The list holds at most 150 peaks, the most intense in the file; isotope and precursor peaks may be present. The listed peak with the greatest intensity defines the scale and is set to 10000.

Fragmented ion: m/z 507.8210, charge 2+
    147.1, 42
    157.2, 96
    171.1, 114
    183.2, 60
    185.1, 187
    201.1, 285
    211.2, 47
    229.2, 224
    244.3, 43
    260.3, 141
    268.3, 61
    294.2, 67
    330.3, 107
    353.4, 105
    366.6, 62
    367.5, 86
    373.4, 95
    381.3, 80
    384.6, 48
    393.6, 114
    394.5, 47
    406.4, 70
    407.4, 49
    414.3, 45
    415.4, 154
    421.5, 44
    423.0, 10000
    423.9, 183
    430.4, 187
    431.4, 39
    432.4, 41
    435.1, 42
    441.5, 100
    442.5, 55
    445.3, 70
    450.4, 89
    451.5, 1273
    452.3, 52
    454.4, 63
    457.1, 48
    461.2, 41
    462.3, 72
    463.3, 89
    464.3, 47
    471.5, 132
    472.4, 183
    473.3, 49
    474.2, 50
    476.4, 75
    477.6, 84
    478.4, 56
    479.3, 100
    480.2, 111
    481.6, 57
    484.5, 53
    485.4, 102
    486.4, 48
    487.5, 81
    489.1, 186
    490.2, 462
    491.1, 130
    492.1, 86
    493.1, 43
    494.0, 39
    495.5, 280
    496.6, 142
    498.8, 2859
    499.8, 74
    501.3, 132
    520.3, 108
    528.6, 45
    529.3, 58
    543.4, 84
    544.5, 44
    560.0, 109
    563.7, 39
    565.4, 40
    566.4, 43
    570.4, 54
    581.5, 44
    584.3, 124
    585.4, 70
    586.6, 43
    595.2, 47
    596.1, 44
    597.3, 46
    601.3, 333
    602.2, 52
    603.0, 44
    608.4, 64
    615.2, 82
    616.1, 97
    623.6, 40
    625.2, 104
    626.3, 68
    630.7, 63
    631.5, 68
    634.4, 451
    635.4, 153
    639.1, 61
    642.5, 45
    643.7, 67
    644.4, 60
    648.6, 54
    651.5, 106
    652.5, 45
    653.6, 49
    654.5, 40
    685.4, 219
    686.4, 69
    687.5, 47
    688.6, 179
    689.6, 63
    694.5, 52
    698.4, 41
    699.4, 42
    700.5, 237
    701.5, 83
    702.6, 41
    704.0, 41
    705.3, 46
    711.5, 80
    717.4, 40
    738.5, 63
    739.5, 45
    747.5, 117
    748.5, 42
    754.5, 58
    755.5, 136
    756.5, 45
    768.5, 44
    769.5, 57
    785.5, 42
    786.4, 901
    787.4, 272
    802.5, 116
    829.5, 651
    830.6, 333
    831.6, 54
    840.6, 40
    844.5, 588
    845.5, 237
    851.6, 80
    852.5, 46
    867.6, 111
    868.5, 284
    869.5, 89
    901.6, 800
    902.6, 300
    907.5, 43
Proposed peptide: IGPINFLIK (very strong)
Monoisotopic mass: 1013.6274 Da; Share of listed intensity explained: 57%; Bond coverage: 5 of 8; Measured neutral mass: 1013.627 Da; Order taken from the database: P3-I4, F6-I8
Matched peaks:
  634.4 y5
  844.5 y7
  423.0 y7²⁺
  901.6 y8
  451.5 y8²⁺
  495.5 b5
  868.5 b8
  498.8 p-H2O²⁺
  635.4 y5 13C
  845.5 y7 13C
  869.5 b8 13C
  902.6 y8 13C

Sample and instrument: Species sampled: Magallana gigas. Sample details: material: gill mitochondria; extract: phosphoprotein-enriched mitochondrial proteins. Protein digestion was performed with trypsin. Fragment tolerance: 0.5 m/z.